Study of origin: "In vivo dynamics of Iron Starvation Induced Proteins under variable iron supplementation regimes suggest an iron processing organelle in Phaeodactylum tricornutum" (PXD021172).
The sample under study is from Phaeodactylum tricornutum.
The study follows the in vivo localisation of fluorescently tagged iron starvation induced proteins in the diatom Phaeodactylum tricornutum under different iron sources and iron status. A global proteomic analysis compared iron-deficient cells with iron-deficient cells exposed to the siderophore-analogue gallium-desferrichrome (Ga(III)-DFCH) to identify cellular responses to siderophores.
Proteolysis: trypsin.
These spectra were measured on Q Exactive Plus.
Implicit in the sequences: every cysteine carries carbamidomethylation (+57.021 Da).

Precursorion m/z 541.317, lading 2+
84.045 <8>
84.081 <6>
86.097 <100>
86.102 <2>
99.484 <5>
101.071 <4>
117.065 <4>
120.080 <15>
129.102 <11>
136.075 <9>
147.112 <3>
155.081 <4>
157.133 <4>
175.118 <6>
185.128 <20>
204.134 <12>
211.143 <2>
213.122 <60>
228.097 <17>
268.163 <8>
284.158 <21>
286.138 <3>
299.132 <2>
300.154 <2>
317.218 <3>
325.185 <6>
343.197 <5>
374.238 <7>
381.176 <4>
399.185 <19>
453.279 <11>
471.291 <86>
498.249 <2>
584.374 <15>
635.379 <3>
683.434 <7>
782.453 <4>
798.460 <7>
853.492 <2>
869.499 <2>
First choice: (fo)-ALADVIPGLGK (85%)
Intensity explained: 80%; Organism: Phaeodactylum tricornutum; Order not shown by the fragments: A1-L2
Ion assignments: {"y1": 147.112, "y2": 204.134, "y3": 317.218, "y4": 374.238, "y5": 471.291, "y6": 584.374, "y7": 683.434, "y8": 798.460, "y9": 869.499, "b2": 213.122, "b3": 284.158, "b4": 399.185, "b5": 498.249, "y1-H2O": 129.102, "b4-H2O": 381.176, "a2": 185.128, "int. PG": 155.081, "int. IP": 211.143, "int. IPG": 268.163, "int. ADV": 286.138, "int. LAD": 300.154, "int. PGLG": 325.185, "Imm-K-NH3": 84.081, "Imm-L/I": 86.097}